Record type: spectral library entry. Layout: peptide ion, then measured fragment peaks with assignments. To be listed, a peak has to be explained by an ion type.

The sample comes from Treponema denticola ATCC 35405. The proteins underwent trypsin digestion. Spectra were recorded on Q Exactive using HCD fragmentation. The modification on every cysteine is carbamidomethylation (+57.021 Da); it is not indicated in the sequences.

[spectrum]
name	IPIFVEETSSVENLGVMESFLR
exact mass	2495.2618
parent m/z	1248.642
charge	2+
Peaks
- 211.144:1000 b2
- 358.213:775 internal-PIF
- 183.149:605 a2
- 457.282:289 internal-PIFV
- 471.298:272 b4
- 1294.647:252 y11
- 1567.780:249 y14
- 1926.918:241 y17
- 175.119:238 y1
- 522.304:238 y4
- 938.477:235 y8
- 1668.832:234 y15
- 324.228:209 b3
- 443.302:184 a4
- 1480.748:178 y13
- 1165.605:178 y10
- 586.325:162 internal-PIFVE
- 1797.872:156 y16
- 782.387:146 y6
- 2025.994:129 y18
- 247.144:129 internal-FV
- 219.149:118 internal-FV-28
- 120.081:118 imm F
- 1393.714:109 y12
- 715.365:104 internal-PIFVEE
- 542.372:100 a5
- 1051.561:98 y9
- 2173.048:96 y19
- 570.365:90 b5
- 261.160:86 internal-IF
- 376.187:78 internal-FVE
- 306.218:77 b3-18
Estimated probability: 0.99

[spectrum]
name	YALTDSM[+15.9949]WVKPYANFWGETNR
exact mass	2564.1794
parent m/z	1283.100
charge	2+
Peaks
- 1354.618:1000 y11
- 1482.713:358 y12
- 235.106:325 b2
- 576.273:167 y5
- 390.209:163 y3
- 159.092:156 imm W
- 1581.782:146 y13
- 136.076:142 imm Y
- 207.113:136 a2
- 762.351:132 y6
- 175.119:125 y1
- 235.073:96 internal-SM[+15.9949]
- 1094.503:94 y9
- 1337.595:91 y11-17
- 1767.862:89 y14
- 1023.465:88 y8
- 909.422:83 y7
- 421.151:81 internal-SM[+15.9949]W
- 348.193:81 b3
- 350.102:79 internal-DSM[+15.9949]
- 564.266:69 b5
- 215.139:62 internal-LT
- 451.150:59 internal-TDSM[+15.9949]
- 289.161:58 y2
- 1257.566:57 y10
- 1465.693:56 y12-17
- 741.860:51 y12^2
- 449.236:50 b4
- 734.334:48 b7-64
- 312.157:47 internal-LTD-18
- 330.166:47 internal-LTD
- 433.187:46 internal-M[+15.9949]WV
- 304.112:46 internal-TDS
Estimated probability: 0.99

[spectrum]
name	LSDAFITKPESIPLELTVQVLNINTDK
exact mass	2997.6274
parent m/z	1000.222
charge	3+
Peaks
- 340.187:1000 internal-PLE
- 129.103:667 y1-18
- 477.231:646 y4
- 704.359:530 y6
- 817.443:503 y7
- 534.256:384 b5
- 120.081:338 imm F
- 916.513:321 y8
- 363.188:297 y3
- 147.113:296 y1
- 590.316:279 y5
- 453.272:266 internal-IPLE
- 1044.572:264 y9
- 173.129:254 a2
- 262.140:253 y2
- 316.151:234 b3
- 201.124:230 b2
- 421.170:230 internal-SDAF
- 1302.700:225 b12
- 387.188:220 b4
- 1027.549:211 y9-17
- 327.204:205 internal-TKP
- 427.220:197 internal-PESI
- 274.103:196 internal-SDA
- 329.182:192 internal-TVQ
- 506.260:184 a5
- 314.135:180 internal-PES
Estimated probability: 0.99